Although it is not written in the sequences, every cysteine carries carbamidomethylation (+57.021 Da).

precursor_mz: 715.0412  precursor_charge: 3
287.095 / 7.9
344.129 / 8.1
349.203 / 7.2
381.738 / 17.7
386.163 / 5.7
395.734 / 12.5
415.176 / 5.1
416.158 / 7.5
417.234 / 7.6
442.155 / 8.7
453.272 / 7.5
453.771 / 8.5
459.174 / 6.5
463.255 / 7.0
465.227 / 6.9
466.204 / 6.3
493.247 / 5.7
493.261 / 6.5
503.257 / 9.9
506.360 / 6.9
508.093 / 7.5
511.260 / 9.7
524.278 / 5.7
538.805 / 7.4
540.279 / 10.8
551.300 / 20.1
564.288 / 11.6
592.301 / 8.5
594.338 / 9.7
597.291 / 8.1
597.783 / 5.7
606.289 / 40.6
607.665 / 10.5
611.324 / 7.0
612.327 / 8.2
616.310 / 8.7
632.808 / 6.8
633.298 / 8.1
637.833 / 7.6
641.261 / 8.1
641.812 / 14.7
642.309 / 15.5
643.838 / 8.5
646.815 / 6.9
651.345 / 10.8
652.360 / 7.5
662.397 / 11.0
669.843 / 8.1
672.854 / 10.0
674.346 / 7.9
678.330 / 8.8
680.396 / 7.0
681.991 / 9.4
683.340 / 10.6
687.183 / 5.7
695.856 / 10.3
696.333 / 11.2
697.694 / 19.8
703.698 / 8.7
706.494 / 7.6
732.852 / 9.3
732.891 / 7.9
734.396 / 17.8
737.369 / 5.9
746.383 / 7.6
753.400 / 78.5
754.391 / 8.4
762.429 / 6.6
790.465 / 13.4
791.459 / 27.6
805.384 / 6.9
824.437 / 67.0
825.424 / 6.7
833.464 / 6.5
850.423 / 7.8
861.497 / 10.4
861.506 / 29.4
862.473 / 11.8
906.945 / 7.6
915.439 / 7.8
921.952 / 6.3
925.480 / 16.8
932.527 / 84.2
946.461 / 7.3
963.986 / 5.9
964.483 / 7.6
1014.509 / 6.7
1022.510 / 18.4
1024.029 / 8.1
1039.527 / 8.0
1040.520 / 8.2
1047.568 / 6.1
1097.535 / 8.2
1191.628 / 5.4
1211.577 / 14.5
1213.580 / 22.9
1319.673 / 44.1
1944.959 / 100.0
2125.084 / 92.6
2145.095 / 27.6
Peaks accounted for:
y3 349.203
y5 551.300
y6 652.360
y7 753.400
y8 824.437
y9 925.480
y10 1039.527
y12 1211.577
y12++ 606.289
y13++ 641.812
y16++ 805.384
y19 1944.959
y20++ 1022.510
b6 662.397
b7 790.465
b7++ 395.734
b8 861.497
b9 932.527
b10 1047.568
b10++ 524.278
b13 1319.673
b14++ 695.856
b15++ 746.383
y10-H2O++ 511.260
y12-H2O++ 597.291
y12-NH3++ 597.783
y13-H2O++ 632.808
y13-NH3++ 633.298
y15-NH3++ 732.852
y19-H2O++ 963.986
y19-NH3++ 964.483
b13-H2O++ 651.345
b15-H2O++ 737.369
y13++ isotope 642.309
Top hit: VVVVHQQAAN[Deamidated]GNTATTTTTTK
ID confidence: fairly high
Other contenders: VVVVHQQAANGN[Deamidated]TATTTTTTK (very low)
Localization is not certain.
Elemental formula: C89H151N27O34; Precursor error: +4.7 ppm; Intensity explained: 49%; Backbone bonds with an ion: 15 of 20; Protein match: Hypothetical lipoprotein (Fjoh_0505, A5FMM3); Residues the ladder does not order: V3-H5, T19-K21

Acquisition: The sample derives from Flavobacterium johnsoniae. Sample conditions: medium: CYE medium. Digested with trypsin. Instrument = timsTOF Pro.